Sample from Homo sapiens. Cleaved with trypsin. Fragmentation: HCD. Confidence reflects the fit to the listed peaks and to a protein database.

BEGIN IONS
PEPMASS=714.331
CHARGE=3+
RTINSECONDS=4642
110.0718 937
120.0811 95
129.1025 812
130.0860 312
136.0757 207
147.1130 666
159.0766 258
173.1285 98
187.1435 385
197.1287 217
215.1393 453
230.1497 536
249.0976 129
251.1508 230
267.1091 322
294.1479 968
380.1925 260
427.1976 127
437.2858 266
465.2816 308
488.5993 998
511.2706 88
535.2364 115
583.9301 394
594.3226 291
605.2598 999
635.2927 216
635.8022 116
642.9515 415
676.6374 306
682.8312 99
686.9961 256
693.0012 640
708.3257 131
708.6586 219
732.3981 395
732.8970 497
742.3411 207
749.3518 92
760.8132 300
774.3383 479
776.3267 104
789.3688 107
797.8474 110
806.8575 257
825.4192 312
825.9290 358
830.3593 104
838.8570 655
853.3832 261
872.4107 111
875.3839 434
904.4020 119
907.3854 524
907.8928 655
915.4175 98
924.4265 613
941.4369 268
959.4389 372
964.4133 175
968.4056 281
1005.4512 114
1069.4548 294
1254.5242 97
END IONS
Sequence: ITIHEYDSITDSSRNDM(ox)K
P(correct): 99%
Formula: C88H141N25O35S | Protein match: Inositol 1,4,5-trisphosphate-gated calcium channel ITPR2 (ITPR2, Q14571) | Species: Homo sapiens
Assigned peaks: 110.0718 -> Imm-H | 129.1025 -> y1-H2O+ | 130.0860 -> y1-NH3+ | 136.0757 -> Imm-Y | 147.1130 -> y1+ | 187.1435 -> a2+ | 197.1287 -> b2-H2O+ | 215.1393 -> b2+ | 230.1497 -> y2-CH4SO+ | 249.0976 -> int(HE-H2O) | 251.1508 -> int(IH) | 267.1091 -> int(HE) | 294.1479 -> y2+ | 380.1925 -> int(IHE) | 427.1976 -> y7++ | 437.2858 -> a4+ | 465.2816 -> b4+ | 535.2364 -> y9++ | 594.3226 -> b5+ | 605.2598 -> y15+++ | 635.2927 -> y11++ | 635.8022 -> b11-H2O++ | 642.9515 -> y16+++ | 676.6374 -> y17+++ | 693.0012 -> prec-CH4SO+++ | 708.3257 -> prec-H2O+++ | 708.6586 -> prec-NH3+++ | 742.3411 -> y13-CH4SO++ | 774.3383 -> y13++ | 806.8575 -> y14-CH4SO++ | 838.8570 -> y14++ | 853.3832 -> y7+ | 872.4107 -> b7+ | 875.3839 -> y15-CH4SO++ | 907.3854 -> y15++ | 907.8928 -> y15++ 13C | 915.4175 -> b16-H2O++ | 924.4265 -> b16++ | 941.4369 -> b8-H2O+ | 959.4389 -> b8+ | 968.4056 -> y8+ | 1005.4512 -> y17-H2O++ | 1069.4548 -> y9+